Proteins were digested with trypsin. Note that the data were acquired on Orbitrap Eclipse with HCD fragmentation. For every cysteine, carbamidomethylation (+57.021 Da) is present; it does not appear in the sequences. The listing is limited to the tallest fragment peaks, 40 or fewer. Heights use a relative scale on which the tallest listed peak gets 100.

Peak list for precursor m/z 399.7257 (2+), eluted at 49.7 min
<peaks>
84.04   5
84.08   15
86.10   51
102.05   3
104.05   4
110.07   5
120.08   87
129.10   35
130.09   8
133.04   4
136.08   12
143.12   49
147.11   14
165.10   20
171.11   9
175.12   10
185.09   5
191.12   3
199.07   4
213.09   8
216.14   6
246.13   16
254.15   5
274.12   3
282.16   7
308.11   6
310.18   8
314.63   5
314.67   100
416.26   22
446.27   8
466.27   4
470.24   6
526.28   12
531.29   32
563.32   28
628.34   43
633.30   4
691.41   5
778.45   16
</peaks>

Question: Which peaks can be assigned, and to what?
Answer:
175.12 → y1
416.26 → y3
531.29 → y4
628.34 → y5
314.67 → y5(2+)
171.11 → b2
143.12 → a2
185.09 → int PD-28
213.09 → int PD
84.04 → imm Q-17
86.10 → imm L/I

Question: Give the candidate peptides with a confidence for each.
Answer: GLPDLQR (0.95)

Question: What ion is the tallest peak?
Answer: mz=314.67; ion=y5(2+); description=the last 5 residues (PDLQR), charge 2+

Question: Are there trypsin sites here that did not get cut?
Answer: No missed cleavages.